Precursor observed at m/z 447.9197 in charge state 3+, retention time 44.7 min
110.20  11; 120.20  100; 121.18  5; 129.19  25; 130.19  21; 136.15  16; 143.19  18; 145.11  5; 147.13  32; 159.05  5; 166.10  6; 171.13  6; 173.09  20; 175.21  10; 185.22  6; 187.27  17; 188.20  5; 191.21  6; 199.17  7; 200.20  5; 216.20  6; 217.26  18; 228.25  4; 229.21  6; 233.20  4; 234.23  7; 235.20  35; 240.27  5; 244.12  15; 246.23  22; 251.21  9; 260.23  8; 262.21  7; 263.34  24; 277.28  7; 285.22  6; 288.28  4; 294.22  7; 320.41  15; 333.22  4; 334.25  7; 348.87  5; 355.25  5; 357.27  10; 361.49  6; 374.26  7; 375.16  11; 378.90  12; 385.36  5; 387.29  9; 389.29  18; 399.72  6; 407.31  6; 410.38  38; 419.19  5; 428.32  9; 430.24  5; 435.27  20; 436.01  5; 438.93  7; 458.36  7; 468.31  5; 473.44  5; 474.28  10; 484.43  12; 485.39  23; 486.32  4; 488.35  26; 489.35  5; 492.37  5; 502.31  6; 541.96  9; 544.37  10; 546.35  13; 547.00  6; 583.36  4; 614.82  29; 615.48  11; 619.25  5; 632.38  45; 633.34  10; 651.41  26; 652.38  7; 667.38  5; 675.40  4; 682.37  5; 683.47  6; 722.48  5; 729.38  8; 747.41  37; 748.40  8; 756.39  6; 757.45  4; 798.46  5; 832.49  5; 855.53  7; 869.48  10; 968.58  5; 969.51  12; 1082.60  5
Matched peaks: y10^3+ 410.38; y1 147.13; y10^2+ 614.82; y1-18 129.19; b7^2+ 435.27; b3-18 389.29; Imm-Y 136.15; y9^2+ 546.35; Imm-H 110.20; b7 869.48; y5 544.37; y3-17 357.27; b2 251.21; b9^2+ 541.96; y2 260.23; y3 374.26; b5^2+ 334.25; b3 407.31; b9 1082.60; b8 968.58; y8^2+ 468.31; y4 473.44; b5 667.38; b6 798.46; y6 675.40
Likeliest peptide: LHRPYMAVNIK (99%)
Modifications: none
Theoretical neutral mass: 1340.7387 Da
Error: -1.1 ppm
Explained intensity: 27%
Bonds covered: 9 of 10
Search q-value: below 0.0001
Residues the ladder does not order: P4-Y5

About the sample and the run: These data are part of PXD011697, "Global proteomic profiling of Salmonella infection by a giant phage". Cleaved with trypsin. Recorded on Orbitrap Fusion Lumos. Fragment m/z values are accurate only to about 0.5.